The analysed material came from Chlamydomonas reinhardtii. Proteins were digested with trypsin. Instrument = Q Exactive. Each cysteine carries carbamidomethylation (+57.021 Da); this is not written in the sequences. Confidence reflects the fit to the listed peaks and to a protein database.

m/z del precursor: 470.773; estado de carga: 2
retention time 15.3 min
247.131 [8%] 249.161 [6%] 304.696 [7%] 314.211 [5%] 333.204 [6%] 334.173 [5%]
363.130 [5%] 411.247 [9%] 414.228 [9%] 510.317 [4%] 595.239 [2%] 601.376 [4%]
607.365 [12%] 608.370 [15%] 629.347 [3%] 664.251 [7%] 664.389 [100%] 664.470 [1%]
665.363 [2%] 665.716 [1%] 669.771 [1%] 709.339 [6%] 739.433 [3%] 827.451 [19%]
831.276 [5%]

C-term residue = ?
The residue is arginine (R).

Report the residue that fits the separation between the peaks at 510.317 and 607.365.
gap=97.048; residue=proline (P); residue mass=97.053

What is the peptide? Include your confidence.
{"IYGPVVHR": "99%"}

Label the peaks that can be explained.
y6 at 664.389, y7 at 827.451, y5 at 607.365, y3 at 411.247, y7^2+ at 414.228, a2 at 249.161, b3 at 334.173, y4 at 510.317

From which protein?
Mitochondrial NADH:ubiquinone oxidoreductase 23 kDa subunit (CHLRE_14g617826v5, Q6QAY4), residues 180 to 187.